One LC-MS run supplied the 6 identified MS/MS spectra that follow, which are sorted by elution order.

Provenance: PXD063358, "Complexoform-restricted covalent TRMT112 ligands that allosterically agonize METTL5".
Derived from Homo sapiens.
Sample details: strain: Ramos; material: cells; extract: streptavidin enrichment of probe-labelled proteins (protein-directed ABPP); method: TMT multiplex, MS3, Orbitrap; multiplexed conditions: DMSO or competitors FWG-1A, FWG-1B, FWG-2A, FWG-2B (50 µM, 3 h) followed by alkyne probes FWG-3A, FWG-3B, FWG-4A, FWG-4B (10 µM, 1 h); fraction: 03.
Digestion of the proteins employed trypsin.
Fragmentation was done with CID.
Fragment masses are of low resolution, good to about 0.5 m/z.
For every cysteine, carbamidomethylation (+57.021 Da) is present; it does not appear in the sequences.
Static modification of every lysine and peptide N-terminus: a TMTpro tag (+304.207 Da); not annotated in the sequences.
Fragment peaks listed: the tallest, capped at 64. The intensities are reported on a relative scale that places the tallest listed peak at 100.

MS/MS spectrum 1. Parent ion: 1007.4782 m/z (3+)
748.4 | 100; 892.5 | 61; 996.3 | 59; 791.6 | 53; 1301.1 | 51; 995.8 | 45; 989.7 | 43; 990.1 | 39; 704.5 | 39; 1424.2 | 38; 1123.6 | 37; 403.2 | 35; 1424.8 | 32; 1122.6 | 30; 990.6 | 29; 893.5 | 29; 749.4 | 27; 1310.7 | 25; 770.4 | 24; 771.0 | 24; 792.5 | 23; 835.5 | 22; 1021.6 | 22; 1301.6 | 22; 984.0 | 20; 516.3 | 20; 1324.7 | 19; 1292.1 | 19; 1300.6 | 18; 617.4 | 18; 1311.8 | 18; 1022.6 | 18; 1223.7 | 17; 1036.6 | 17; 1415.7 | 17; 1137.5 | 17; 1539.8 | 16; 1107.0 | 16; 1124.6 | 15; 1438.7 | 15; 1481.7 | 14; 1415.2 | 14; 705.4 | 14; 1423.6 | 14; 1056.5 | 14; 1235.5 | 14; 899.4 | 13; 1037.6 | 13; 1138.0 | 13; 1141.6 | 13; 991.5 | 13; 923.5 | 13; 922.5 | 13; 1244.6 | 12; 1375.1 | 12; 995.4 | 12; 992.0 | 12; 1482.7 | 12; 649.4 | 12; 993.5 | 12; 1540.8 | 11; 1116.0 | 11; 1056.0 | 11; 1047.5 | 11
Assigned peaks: 403.2 = y3, 516.3 = y4, 617.4 = y5, 649.4 = b3, 704.5 = y6, 705.4 = y6 iso1, 748.4 = b4, 749.4 = b4 iso1, 791.6 = y7, 792.5 = y7 iso1, 835.5 = b5, 892.5 = y8, 893.5 = y8 iso1, 899.4 = b15^2+, 922.5 = b6, 984.0 = y19-H2O^2+, 1021.6 = y9, 1022.6 = y9 iso1, 1036.6 = b7, 1037.6 = b7 iso1, 1056.0 = b18-H2O^2+, 1122.6 = y10, 1123.6 = b8, 1124.6 = b8 iso1, 1223.7 = y11, 1300.6 = b23-H2O^2+, 1301.6 = y25^2+, 1310.7 = y12, 1311.8 = y12 iso1, 1324.7 = b10, 1423.6 = b25^2+, 1424.8 = y13, 1438.7 = b11, 1481.7 = y14, 1482.7 = y14 iso1, 1539.8 = b12, 1540.8 = b12 iso1
Peptide matches: {"NETVSSNSSNNTGNSTTETSSTLEVR": "99%"}
Formula: C112[13C]7H199N35[15N]2O54; Precursor mass error: -0.4 ppm; Backbone bonds with an ion: 22 of 25

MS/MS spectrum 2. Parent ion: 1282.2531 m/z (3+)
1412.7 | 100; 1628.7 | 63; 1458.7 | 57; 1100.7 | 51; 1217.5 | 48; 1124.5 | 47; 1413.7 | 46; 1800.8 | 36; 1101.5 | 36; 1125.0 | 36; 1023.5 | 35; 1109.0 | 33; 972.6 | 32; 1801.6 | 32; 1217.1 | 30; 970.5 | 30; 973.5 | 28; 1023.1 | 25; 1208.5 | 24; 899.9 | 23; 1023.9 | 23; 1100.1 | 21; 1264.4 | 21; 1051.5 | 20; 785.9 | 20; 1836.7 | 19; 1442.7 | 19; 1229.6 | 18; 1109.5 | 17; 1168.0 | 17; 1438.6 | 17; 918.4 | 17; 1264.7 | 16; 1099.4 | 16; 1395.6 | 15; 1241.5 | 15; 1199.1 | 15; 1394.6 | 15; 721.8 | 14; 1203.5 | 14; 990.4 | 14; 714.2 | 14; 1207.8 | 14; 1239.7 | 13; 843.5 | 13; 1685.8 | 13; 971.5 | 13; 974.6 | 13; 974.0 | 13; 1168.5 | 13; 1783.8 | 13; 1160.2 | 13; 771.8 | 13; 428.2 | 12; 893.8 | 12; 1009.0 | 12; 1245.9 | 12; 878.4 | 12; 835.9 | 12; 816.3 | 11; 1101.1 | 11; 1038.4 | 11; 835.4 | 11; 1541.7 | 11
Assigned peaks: 785.9 = b12^2+, 835.4 = b13^2+, 899.9 = b14^2+, 970.5 = y10, 971.5 = y10 iso1, 972.6 = b6, 1023.1 = b16^2+, 1051.5 = b17^2+, 1100.1 = b18-H2O^2+, 1109.0 = b18^2+ or y32^3+, 1217.5 = b20^2+, 1229.6 = b8, 1394.6 = y14-H2O, 1395.6 = y14-NH3, 1412.7 = y14, 1413.7 = y14 iso1, 1438.6 = b24^2+, 1442.7 = b11, 1541.7 = y15, 1628.7 = y16, 1800.8 = y18, 1801.6 = y18 iso1
Peptide matches: {"SEQSHVEQGGVQVEFVGDSEPCGQTGSTSTSSSR": "90%"}
Formula: C149[13C]7H247N45[15N]2O64S; Precursor mass error: -1.0 ppm; Backbone bonds with an ion: 12 of 33

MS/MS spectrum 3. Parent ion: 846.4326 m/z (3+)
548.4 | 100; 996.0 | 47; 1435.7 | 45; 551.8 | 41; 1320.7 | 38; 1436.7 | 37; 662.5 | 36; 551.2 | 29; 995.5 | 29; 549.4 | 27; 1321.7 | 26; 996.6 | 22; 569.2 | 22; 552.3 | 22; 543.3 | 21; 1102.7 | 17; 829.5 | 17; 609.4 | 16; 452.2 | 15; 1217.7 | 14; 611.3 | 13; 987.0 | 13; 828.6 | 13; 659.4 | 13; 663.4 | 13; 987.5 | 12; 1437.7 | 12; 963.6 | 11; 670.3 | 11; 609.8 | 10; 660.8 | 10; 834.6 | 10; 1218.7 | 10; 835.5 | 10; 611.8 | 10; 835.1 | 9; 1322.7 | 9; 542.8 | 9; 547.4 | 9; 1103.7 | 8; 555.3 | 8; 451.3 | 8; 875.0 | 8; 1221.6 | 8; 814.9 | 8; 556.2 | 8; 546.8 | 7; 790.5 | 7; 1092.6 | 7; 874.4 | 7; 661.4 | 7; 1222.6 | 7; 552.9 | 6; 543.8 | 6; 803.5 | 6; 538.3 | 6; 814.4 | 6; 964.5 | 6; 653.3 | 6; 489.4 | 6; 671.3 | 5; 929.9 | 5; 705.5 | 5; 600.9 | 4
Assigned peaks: 451.3 = y1, 489.4 = b2, 546.8 = b7^2+, 548.4 = y2, 549.4 = y2 iso1, 551.8 = y7^2+, 609.4 = y8^2+, 611.3 = b8^2+, 660.8 = b9^2+, 662.5 = y3, 663.4 = y3 iso1, 705.5 = b4, 790.5 = y4, 814.9 = b12-H2O^2+, 834.6 = b5, 874.4 = b13^2+, 963.6 = b6, 964.5 = b6 iso1, 995.5 = b15^2+, 1092.6 = b7, 1102.7 = y7, 1103.7 = y7 iso1, 1217.7 = y8, 1218.7 = y8 iso1, 1221.6 = b8, 1222.6 = b8 iso1, 1320.7 = b9, 1321.7 = b9 iso1, 1435.7 = b10, 1436.7 = b10 iso1
Peptide matches: {"AISEEEEEVDPNTQNPK": "99%"}
Formula: C95[13C]14H175N23[15N]4O41; Precursor mass error: -1.2 ppm; Backbone bonds with an ion: 12 of 16

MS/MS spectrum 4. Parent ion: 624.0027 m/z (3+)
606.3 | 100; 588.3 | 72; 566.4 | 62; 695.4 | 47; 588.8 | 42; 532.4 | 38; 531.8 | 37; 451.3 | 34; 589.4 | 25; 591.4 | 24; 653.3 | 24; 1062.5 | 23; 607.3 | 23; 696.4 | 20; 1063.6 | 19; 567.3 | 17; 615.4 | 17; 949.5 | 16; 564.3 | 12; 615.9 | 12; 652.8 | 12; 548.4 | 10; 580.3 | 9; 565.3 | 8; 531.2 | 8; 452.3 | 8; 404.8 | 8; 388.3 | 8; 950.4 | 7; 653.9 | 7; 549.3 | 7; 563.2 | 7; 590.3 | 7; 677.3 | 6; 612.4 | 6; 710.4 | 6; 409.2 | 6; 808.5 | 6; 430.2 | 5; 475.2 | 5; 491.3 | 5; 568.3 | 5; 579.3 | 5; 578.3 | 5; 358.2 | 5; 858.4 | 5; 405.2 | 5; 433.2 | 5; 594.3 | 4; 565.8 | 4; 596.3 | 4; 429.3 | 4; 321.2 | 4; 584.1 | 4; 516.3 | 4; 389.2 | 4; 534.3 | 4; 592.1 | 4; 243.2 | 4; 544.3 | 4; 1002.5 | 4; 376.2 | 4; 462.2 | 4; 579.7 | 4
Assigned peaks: 404.8 = y4^2+, 451.3 = y1, 531.8 = b7^2+, 548.4 = y2-H2O, 566.4 = y2, 567.3 = y2 iso1, 588.3 = b8^2+, 653.3 = b9^2+, 695.4 = y3, 696.4 = y3 iso1, 710.4 = b10^2+, 808.5 = y4, 949.5 = b6, 950.4 = b6 iso1, 1062.5 = b7, 1063.6 = b7 iso1
Peptide matches: {"GIDEDDLLEDK": "99%"}
Formula: C68[13C]14H134N14[15N]4O30; Precursor mass error: -0.1 ppm; Backbone bonds with an ion: 5 of 10

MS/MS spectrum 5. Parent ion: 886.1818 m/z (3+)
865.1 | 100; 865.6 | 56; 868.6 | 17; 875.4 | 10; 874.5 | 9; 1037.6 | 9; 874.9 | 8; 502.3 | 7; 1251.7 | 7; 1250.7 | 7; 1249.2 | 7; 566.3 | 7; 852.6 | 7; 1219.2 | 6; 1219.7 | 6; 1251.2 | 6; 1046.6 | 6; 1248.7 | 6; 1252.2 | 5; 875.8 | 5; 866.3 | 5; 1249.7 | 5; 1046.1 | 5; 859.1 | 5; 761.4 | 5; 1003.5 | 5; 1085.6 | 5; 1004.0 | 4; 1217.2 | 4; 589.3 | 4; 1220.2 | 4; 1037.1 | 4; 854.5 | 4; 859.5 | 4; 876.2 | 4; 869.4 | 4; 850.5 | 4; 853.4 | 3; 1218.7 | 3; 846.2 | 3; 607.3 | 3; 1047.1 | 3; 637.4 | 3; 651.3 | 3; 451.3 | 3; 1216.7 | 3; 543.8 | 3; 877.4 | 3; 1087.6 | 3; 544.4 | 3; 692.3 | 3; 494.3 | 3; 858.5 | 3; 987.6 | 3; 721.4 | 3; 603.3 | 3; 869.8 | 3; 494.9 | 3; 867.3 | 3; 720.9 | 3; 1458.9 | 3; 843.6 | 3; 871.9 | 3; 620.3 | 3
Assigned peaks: 502.3 = b3-H2O, 566.3 = y4, 607.3 = b4, 761.4 = b6, 874.5 = b7, 987.6 = b8, 1046.1 = b16^2+, 1085.6 = y6, 1458.9 = b13
Peptide matches: {"GASSPGILVLTTGLSKPFM[+15.9949]R": "90%"}
Formula: C107[13C]14H204N26[15N]4O33S; Precursor mass error: -1.6 ppm; Backbone bonds with an ion: 7 of 19

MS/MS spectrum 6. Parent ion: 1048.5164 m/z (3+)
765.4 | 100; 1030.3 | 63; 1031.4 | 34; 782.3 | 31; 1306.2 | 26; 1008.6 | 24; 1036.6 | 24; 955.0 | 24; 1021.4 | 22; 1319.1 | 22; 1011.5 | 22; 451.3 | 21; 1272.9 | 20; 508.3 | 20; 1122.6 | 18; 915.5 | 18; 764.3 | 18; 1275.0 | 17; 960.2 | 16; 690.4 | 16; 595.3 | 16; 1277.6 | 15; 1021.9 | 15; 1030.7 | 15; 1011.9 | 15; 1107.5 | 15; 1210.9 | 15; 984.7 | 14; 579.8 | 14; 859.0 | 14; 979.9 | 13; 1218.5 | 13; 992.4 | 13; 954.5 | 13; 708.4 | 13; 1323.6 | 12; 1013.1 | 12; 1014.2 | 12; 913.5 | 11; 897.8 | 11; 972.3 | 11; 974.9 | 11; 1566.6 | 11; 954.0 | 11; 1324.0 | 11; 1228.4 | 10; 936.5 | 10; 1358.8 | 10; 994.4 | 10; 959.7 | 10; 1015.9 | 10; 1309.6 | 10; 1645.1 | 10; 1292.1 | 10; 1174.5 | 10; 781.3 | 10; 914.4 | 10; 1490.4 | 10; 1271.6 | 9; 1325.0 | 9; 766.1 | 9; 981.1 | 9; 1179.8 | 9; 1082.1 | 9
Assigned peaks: 451.3 = y1, 508.3 = y2, 595.3 = y3, 690.4 = y4-H2O, 708.4 = y4, 936.5 = y6, 955.0 = b14^2+, 992.4 = b6, 1011.5 = b15^2+, 1107.5 = b7, 1122.6 = y8, 1275.0 = b20^2+, 1309.6 = b21-H2O^2+, 1319.1 = b21^2+, 1323.6 = b9
Peptide matches: {"AADEDWDSELEDDLLGEDLLSGK": "90%"}
Formula: C123[13C]14H213N27[15N]4O52; Precursor mass error: -1.7 ppm; Backbone bonds with an ion: 10 of 22